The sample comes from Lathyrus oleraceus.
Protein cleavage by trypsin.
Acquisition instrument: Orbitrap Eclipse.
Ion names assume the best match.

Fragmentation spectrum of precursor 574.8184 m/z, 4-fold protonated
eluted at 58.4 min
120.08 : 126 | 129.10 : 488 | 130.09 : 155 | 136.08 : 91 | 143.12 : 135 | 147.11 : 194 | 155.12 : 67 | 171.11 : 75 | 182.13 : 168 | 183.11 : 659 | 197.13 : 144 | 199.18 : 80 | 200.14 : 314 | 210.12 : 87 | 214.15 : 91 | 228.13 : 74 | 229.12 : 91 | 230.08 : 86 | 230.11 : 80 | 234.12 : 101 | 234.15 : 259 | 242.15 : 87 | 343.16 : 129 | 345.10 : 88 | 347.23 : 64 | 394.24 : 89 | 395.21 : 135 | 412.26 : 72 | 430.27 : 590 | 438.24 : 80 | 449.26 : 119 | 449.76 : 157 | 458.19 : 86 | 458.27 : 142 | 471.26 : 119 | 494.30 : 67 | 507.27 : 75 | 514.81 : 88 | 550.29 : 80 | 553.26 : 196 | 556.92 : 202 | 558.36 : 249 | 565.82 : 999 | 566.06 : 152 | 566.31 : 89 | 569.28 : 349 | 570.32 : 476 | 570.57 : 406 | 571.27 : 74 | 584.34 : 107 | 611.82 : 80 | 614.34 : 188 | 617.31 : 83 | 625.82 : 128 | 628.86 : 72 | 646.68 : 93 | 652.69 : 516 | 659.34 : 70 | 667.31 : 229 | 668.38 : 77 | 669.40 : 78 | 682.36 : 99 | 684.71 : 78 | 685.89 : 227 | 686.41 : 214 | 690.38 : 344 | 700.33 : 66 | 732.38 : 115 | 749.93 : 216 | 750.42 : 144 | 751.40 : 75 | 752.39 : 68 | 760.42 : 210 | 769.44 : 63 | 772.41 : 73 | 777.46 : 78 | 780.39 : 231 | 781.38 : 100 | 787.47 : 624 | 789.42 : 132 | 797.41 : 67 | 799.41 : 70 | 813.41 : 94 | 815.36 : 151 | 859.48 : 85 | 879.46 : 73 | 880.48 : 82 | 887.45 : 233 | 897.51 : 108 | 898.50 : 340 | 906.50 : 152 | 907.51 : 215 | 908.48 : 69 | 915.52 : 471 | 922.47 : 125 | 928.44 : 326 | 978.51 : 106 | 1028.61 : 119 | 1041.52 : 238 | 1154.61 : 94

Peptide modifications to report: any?
No modifications to list.

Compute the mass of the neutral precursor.
With 1.00728 as the proton mass, (m/z − 1.00728) × 4 = 2295.244 Da.

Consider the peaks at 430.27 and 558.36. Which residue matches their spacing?
For a gap of 128.09, the match is lysine (K), with residue mass 128.09.

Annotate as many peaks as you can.
147.11 (y(1) +K); 234.15 (y(2) +S); 430.27 (y(4) +PV); 558.36 (y(5) +K); 787.47 (y(7) +TQ); 394.24 (y(7)++); 915.52 (y(8) +Q); 458.27 (y(8)++); 1028.61 (y(9) +I); 514.81 (y(9)++); 628.86 (y(11)++ +DL); 685.89 (y(12)++ +N); 749.93 (y(13)++ +K); 614.34 (y(16)+++ +DNL); 652.69 (y(17)+++ +D); 690.38 (y(18)+++ +L); 228.13 (b(2) +QV); 571.27 (b(5) +LDD); 129.10 (y(1)-H2O); 130.09 (y(1)-NH3); 412.26 (y(4)-H2O); 669.40 (y(6)-NH3); 897.51 (y(8)-H2O); 898.50 (y(8)-NH3); 449.26 (y(8)-H2O++); 449.76 (y(8)-NH3++); 210.12 (b(2)-H2O); 438.24 (b(4)-H2O); 553.26 (b(5)-H2O); 667.31 (b(6)-H2O); 780.39 (b(7)-H2O); 781.38 (b(7)-NH3); 908.48 (b(8)-H2O); 569.28 (b(10)-H2O++); 625.82 (b(11)-H2O++); 682.36 (b(12)-H2O++); 797.41 (b(14)-NH3++); 200.14 (a(2)); 570.32 (prec-H2O++++); 570.57 (prec-NH3++++); 197.13 (int PV); 214.15 (int IQ-CO); 229.12 (int LD); 230.08 (int DN); 230.11 (int QT); 242.15 (int IQ); 343.16 (int DNL); 345.10 (int DDN); 458.19 (int LDDN); 471.26 (int DNLK)

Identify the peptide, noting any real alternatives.
QVLDDNLKNDLIQTQKPVSK
Estimated probability: 99%

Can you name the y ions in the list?
y1, y2, y4, y5, y7, y8, y9, y11, y12, y13, y16, y17 and y18.